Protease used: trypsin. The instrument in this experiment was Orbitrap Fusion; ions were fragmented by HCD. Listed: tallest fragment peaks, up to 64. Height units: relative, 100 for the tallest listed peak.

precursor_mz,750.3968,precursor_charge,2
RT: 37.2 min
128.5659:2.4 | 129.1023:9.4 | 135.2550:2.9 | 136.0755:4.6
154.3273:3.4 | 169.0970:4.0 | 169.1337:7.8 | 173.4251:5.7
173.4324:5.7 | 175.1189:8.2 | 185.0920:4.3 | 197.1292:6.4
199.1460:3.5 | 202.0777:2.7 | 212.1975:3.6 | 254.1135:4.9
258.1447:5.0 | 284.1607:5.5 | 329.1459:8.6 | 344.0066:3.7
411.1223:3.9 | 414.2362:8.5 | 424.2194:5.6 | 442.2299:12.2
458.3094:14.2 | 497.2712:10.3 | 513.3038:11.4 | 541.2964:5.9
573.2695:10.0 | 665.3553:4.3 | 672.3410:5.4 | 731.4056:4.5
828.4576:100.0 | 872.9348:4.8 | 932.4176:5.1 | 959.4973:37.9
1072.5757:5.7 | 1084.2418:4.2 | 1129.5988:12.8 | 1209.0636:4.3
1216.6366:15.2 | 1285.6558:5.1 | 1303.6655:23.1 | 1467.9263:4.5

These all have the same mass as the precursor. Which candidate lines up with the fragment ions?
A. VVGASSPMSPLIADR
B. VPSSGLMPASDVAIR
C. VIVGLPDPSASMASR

Chosen: B (VPSSGLMPASDVAIR). Series b and y, matched ions: 3 for A, 13 for B and 1 for C.

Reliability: 0.99
Peaks accounted for:
169.0970 int(PA)
169.1337 a2
175.1189 y1
185.0920 int(PS)
197.1292 b2
258.1447 int(SGL)
284.1607 b3
329.1459 int(PSSG)
442.2299 int(PSSGL)
458.3094 y4
513.3038 a6
541.2964 b6
573.2695 int(PSSGLM)
672.3410 b7
731.4056 y7
828.4576 y8
959.4973 y9
1072.5757 y10
1129.5988 y11
1216.6366 y12
1285.6558 y13-H2O
1303.6655 y13